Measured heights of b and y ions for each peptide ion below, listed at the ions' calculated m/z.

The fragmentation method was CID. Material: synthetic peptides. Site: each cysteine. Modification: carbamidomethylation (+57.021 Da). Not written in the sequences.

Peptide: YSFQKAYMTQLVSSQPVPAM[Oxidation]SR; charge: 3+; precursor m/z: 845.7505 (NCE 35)
262.151 9 y_2
289.142 1 y_5^2
363.184 4 b_6^2
387.202 36 y_7^2
398.171 1 b_3
409.186 8 y_3
451.232 11 y_8^2
480.223 3 y_4
494.748 11 y_9^2
526.230 23 b_4
538.264 11 y_10^2
577.276 524 y_5
587.798 3 y_11^2
644.340 16 y_12^2
654.325 38 b_5
676.345 31 y_6
681.332 106 b_11^2
708.369 34 y_13^2
725.362 30 b_6
730.866 183 b_12^2
758.893 24 y_14^2
773.397 999 y_7
774.382 387 b_13^2
817.898 46 b_14^2
824.413 38 y_15^2
881.927 619 b_15^2
888.425 24 b_7
901.456 81 y_8
905.945 17 y_16^2
930.453 28 b_16^2
941.464 6 y_17^2
979.988 543 b_17^2
988.488 56 y_9
1005.511 1 y_18^2
1019.466 46 b_8
1028.514 8 b_18^2
1064.033 11 b_19^2
1069.540 9 y_19^2
1075.520 109 y_10
1120.513 15 b_9
1137.550 36 b_20^2
1143.074 14 y_20^2
1174.589 16 y_11
1181.066 17 b_21^2
1186.590 4 y_21^2
1248.572 26 b_10
1287.673 7 y_12
1361.656 29 b_11
1460.724 46 b_12
1516.779 5 y_14
1547.756 5 b_13
1634.788 12 b_14
1762.847 8 b_15

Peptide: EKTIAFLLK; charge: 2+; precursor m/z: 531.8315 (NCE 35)
258.145 80 b_2
260.197 97 y_2
272.160 3 b_5^2
296.197 2 y_5^2
352.739 3 y_6^2
359.193 56 b_3
373.281 175 y_3
402.237 5 b_7^2
403.263 11 y_7^2
458.779 53 b_8^2
467.310 243 y_8^2
472.277 36 b_4
543.314 15 b_5
591.386 549 y_5
690.382 23 b_6
704.471 322 y_6
803.466 46 b_7
805.518 999 y_7
916.550 96 b_8
933.613 5 y_8

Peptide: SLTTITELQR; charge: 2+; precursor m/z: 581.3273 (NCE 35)
175.119 33 y_1
201.123 224 b_2
302.171 61 b_3
303.178 128 y_2
323.680 3 y_5^2
380.222 4 y_6^2
403.219 40 b_4
416.262 135 y_3
430.745 8 y_7^2
481.269 466 y_8^2
516.303 244 b_5
537.811 10 y_9^2
545.304 234 y_4
617.350 66 b_6
646.352 999 y_5
746.393 37 b_7
759.436 206 y_6
859.477 74 b_8
860.484 213 y_7
961.531 478 y_8
987.536 97 b_9
1074.615 3 y_9

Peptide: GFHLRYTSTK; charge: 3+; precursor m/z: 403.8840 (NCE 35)
147.113 43 y_1
168.100 1 y_3^2
205.097 61 b_2
228.124 4 b_4^2
248.160 13 y_2
300.155 7 y_5^2
306.174 77 b_5^2
335.193 22 y_3
342.156 118 b_3
378.206 120 y_6^2
387.706 46 b_6^2
434.748 508 y_7^2
436.240 57 y_4
438.230 51 b_7^2
455.240 31 b_4
481.746 97 b_8^2
503.277 999 y_8^2
532.270 145 b_9^2
576.812 8 y_9^2
599.304 34 y_5
611.341 10 b_5
755.405 7 y_6
774.405 4 b_6
868.489 3 y_7
875.452 6 b_7
962.484 5 b_8